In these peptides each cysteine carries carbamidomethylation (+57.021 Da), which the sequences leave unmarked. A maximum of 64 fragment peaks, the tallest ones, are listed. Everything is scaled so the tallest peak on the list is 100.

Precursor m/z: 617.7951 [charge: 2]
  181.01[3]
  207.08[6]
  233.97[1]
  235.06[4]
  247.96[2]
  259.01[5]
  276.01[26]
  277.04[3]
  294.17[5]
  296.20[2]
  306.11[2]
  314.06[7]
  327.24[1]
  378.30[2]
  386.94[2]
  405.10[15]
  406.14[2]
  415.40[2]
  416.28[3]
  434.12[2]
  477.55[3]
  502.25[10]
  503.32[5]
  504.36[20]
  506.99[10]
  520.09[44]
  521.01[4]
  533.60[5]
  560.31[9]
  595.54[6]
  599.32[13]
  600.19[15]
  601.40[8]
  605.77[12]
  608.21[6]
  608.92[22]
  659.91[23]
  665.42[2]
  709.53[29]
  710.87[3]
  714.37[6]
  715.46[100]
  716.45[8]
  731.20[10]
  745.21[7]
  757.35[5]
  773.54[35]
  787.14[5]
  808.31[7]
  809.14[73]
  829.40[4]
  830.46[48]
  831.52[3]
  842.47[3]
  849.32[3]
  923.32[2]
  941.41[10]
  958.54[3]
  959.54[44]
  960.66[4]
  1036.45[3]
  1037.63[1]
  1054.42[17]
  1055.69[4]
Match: DCEDPNPLIR(+6.02), near certain, 99%
Mods: a heavy SILAC label on R10 | Monoisotopic mass: 1233.5755 Da | Mass error: +0.1 ppm | Bonds covered: 7 of 9 | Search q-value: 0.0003 | Measured neutral mass: 1233.576 Da | Stretches of unproven order: P5-N6, P7-L8
Explained peaks:
m/z 181.01: y1
m/z 259.01: b2-17
m/z 276.01: b2
m/z 294.17: y2
m/z 405.10: b3
m/z 406.14: b3 isotope
m/z 502.25: b4-18
m/z 504.36: y4
m/z 520.09: b4
m/z 521.01: b4 isotope
m/z 560.31: y9(2+)
m/z 608.92: precursor-18(2+)
m/z 715.46: y6
m/z 716.45: y6 isotope
m/z 731.20: b6
m/z 830.46: y7
m/z 831.52: y7 isotope
m/z 923.32: b8-18
m/z 941.41: b8
m/z 959.54: y8
m/z 960.66: y8 isotope
m/z 1036.45: b9-18
m/z 1037.63: b9-18 isotope
m/z 1054.42: b9

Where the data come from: Biological source: Homo sapiens. Recorded for this sample: strain: Flp-In T-REx 293; material: cells; time: 3 h induction. Protease used: trypsin. Instrument for these spectra: LTQ Orbitrap Elite. Expect fragment mass errors of up to 0.5 m/z.